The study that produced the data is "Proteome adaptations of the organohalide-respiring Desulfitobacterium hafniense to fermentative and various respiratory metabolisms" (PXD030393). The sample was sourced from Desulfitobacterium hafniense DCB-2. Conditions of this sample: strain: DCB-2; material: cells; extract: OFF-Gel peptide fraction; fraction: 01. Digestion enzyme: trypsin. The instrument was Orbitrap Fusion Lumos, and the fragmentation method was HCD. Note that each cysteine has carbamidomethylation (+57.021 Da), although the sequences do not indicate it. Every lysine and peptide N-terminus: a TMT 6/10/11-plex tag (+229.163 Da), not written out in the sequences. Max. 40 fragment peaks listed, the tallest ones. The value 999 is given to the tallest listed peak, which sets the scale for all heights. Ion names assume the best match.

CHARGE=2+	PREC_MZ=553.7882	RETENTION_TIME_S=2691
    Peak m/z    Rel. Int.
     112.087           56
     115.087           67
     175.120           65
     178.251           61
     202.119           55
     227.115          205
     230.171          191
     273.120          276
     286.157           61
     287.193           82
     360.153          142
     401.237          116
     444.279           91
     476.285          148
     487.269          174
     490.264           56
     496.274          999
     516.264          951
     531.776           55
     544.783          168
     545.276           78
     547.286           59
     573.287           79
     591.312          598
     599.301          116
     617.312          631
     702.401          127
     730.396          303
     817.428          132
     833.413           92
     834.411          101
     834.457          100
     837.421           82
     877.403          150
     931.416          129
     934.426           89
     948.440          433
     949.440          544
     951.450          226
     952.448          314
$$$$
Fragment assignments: imm R-17 = 112.09 | tag ion = 230.17 | y2-17 = 273.12 | b1 = 287.19 | y3-17 = 360.15 | b2 = 401.24 | b7^2 = 487.27 | y4 = 490.26 | b3 = 516.26 | parent-18^2 = 544.78 | parent-17^2 = 545.28 | y5 = 591.31 | b4-18 = 599.30 | b4 = 617.31 | a5 = 702.40 | b5 = 730.40 | b6 = 817.43
Peptide call: GNDTLSRD
Posterior probability: 99%
Could also be: none close
Modified residues: only the fixed ones; Chemical formula: C41[13C]4H76N13[15N]O18; Error: +4.7 ppm; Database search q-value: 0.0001; Source protein: Transcription antitermination protein NusB (nusB, B8FQ61); Location: 141-148; Observed mass: 1105.562 Da